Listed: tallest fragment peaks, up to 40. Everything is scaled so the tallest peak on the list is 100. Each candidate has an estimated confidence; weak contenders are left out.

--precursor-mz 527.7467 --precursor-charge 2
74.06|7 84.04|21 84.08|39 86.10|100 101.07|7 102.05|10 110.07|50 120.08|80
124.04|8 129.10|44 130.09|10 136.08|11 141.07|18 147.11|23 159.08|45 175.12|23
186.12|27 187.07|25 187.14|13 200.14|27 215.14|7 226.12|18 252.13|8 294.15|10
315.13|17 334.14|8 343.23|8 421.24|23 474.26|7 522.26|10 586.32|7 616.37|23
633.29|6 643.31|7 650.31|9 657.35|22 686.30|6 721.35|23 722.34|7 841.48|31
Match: GEFAQDLM[+15.9949]K [99%]
Modified residues: oxidation on M8
Chemical formula: C45H71N11O16S
Precursor error: -1.2 ppm
Bond coverage: 6 of 8
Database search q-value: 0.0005
Protein's organism: Saccharomyces cerevisiae
Measured neutral mass: 1053.479 Da
Order not fixed by the main ion series: G1-E2, D6-L7
Peak assignments:
| m/z | ion |
|---|---|
| 84.04 | imm. E-H2O |
| 84.08 | imm. K-NH3 |
| 86.10 | imm. L/I |
| 101.07 | imm. Q |
| 102.05 | imm. E |
| 120.08 | imm. F |
| 129.10 | y1-H2O |
| 130.09 | y1-NH3 |
| 147.11 | y1 |
| 159.08 | a2 |
| 187.07 | b2 |
| 294.15 | y2 |
| 315.13 | internal AQD |
| 334.14 | b3 |
| 343.23 | y3-CH4SO |
| 522.26 | y4 |
| 586.32 | y5-CH4SO |
| 633.29 | y5-NH3 |
| 650.31 | y5 |
| 657.35 | y6-CH4SO |
| 721.35 | y6 |

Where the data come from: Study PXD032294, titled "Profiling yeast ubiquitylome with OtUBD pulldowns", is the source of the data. The sample derives from Saccharomyces cerevisiae. Experimental condition: material: whole cell lysate, affinity pulldown eluate; medium: YPD; time: mid-exponential phase. The digestion used trypsin. Which instrument? Q Exactive.